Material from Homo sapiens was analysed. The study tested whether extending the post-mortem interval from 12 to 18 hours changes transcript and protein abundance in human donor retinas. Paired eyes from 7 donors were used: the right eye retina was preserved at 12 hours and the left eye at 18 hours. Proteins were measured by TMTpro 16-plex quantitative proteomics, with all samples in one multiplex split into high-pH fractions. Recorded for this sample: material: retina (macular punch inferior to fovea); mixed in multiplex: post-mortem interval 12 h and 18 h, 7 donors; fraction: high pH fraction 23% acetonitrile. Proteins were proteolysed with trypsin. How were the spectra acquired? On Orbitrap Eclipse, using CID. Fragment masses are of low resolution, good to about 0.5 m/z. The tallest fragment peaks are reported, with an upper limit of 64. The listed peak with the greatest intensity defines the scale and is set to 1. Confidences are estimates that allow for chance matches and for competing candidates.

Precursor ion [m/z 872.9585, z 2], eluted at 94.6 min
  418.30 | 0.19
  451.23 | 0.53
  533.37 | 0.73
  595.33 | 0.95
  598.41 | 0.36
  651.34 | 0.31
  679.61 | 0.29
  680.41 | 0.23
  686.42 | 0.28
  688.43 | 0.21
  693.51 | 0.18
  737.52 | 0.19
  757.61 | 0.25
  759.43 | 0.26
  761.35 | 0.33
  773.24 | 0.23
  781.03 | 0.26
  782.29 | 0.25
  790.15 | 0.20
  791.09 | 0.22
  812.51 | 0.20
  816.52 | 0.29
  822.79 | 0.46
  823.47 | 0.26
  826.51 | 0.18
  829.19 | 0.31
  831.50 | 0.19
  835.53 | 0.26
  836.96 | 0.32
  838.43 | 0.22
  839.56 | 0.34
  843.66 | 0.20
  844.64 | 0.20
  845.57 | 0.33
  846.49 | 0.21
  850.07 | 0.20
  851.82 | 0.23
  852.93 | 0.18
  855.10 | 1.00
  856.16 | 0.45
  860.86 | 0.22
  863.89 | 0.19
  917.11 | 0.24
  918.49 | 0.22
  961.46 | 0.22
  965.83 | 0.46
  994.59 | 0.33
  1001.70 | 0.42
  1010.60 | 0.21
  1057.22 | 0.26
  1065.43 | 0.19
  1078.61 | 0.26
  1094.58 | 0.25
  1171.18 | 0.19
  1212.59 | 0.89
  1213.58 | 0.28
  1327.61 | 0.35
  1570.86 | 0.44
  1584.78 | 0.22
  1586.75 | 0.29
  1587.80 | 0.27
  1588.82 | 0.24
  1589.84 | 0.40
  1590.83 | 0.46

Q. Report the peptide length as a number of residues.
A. A total of 12 residues.

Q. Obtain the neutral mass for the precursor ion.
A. Using (m/z − 1.00728) × 2, the mass is 1743.902 Da.

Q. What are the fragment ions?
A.
ion	m/z
b1	418.30
b2	533.37
y5	651.34
b3	680.41
b4	737.52
a5	838.43
prec-H2O^2+	863.89
y9	1065.43
b7	1094.58
y10	1212.59
y10 iso1	1213.58
y11	1327.61
b11	1570.86

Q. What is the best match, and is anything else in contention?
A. (tmtpro)-LDFGEVETFLDR
Match probability: 0.99

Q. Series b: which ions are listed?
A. b1, b2, b3, b4, b7 and b11.

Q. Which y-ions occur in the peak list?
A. y5, y9, y10 and y11.